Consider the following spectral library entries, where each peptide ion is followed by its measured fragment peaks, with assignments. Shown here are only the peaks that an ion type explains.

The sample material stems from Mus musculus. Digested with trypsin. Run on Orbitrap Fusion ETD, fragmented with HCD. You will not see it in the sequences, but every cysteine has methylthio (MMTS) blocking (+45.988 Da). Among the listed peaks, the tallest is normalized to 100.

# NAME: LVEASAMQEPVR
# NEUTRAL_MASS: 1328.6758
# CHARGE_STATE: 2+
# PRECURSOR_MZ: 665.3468
# MZ,int,ion
175.1188,73,y1
185.1648,84,a2
213.1595,44,b2
371.2398,39,y3
628.3411,33,y5
656.3434,50,prec-H2O++
656.8444,54,prec-H2O++ M+1
759.3837,45,y6
917.4547,78,y8
988.4904,82,y9
1117.5354,100,y10
Probability: 99%

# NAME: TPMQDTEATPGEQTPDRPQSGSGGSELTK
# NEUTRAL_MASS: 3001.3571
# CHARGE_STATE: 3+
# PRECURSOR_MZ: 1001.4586
# MZ,int,ion
129.1022,5,y1-H2O
147.1128,7,y1
171.1128,13,a2
199.1074,11,b2
248.1607,14,y2
284.1257,7,internal PGE
312.1394,7,b3-H2O
330.1491,7,b3
357.1606,11,internal PMQ
361.2455,9,y3
412.1820,5,internal PGEQ
458.2090,12,b4
472.1873,14,internal PMQD
513.2300,5,internal PGEQT
573.2347,17,b5
652.3404,7,y13++
758.3723,13,y15++
803.3300,9,b7
808.8973,7,y16++
856.3621,8,b8-H2O
872.9308,7,y17++
874.3752,12,b8
957.4055,7,b9-H2O
965.9626,5,y19++
966.4634,10,y19++ M+1
975.4135,10,b9
995.4586,8,prec-H2O+++
1005.4793,9,y20-H2O++
1014.4888,100,y20++
1065.0117,30,y21++
1091.5199,5,y22-H2O++
1100.5297,28,y22++
1101.0327,42,y22++ M+1
1147.5569,6,y12
1156.5491,6,y23-NH3++
1165.0560,13,y23++
1215.5765,22,y24++
1264.5863,6,y25-NH3++
1273.0895,24,y25++
1273.5914,41,y25++ M+1
1303.6587,10,y13
1328.1200,5,y26-H2O++
1328.6116,12,y26-NH3++
1337.1349,10,y26++
1402.6277,6,y27++
1403.1364,12,y27++ M+1
1515.7454,9,y15
1516.7440,9,y15 M+1
Probability: 99%